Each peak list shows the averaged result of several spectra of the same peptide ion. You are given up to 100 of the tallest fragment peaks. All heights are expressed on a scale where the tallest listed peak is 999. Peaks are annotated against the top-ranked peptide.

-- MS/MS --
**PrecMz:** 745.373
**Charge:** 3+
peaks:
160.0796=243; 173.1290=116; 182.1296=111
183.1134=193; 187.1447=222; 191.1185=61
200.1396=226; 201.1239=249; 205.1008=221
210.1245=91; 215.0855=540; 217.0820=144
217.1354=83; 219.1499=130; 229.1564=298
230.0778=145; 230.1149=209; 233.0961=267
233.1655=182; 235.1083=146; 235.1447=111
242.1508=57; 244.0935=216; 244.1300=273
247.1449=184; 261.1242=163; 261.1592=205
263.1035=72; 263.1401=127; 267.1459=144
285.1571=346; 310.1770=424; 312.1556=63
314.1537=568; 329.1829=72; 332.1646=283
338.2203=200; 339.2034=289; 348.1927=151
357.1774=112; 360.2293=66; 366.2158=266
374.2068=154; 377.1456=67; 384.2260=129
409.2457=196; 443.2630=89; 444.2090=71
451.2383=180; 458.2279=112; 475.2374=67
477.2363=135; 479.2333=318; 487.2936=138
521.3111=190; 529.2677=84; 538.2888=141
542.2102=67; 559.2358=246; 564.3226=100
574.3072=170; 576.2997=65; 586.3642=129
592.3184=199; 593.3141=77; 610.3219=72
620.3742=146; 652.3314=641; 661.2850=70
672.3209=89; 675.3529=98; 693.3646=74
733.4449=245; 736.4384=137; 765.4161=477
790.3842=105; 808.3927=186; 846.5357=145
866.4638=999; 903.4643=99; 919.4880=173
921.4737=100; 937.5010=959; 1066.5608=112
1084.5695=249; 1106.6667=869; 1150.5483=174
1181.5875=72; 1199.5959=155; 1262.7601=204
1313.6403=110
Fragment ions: 310.18 = y2, 409.25 = y3, 538.29 = y4, 652.33 = y5, 765.42 = y6, 866.46 = y7, 937.50 = y8, 1084.57 = y9, 1199.60 = y10, 1313.64 = y11, 233.10 = b2, 332.16 = b3, 479.23 = b4, 592.32 = b5, 693.36 = b6, 808.39 = b7, 921.47 = b8, 1150.55 = b10, 374.21 = y6-H2O²⁺, 919.49 = y8-H2O, 1066.56 = y9-H2O, 1181.59 = y10-H2O, 215.09 = b2-H2O, 314.15 = b3-H2O, 574.31 = b5-H2O, 675.35 = b6-H2O, 790.38 = b7-H2O, 903.46 = b8-H2O, 205.10 = a2, 451.24 = a4, 564.32 = a5, 173.13 = internal TV-CO, 183.11 = internal TV-H2O, 201.12 = internal TV, 217.08 = internal TD, 219.15 = internal VF-CO, 230.08 = internal ND, 233.17 = internal FI-CO, 235.11 = internal DF-CO, 235.14 = internal VY-CO, 244.09 = internal NE, 247.14 = internal VF, 261.16 = internal FI, 263.10 = internal DF, 263.14 = internal VY, 329.18 = internal TIN, 348.19 = internal TVF, 357.18 = internal INE, 360.23 = internal VFI, 377.15 = internal NDF, 444.21 = internal TDLN, 458.23 = internal TINE, 477.24 = internal FITD, 593.31 = b5 iso1
Call: MTVFITDLNDFATINEVYK - very high
Molecular formula: C102H156N22O32S
Bonds covered: 16 of 18
Source protein: Putative reactive intermediate deaminase TdcF (tdcF, P0AGL2)
Taxon: Escherichia coli
Residues the ladder does not order: M1-T2, Y18-K19

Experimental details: The origin of the sample is Escherichia coli. The experiment used HCD for fragmentation.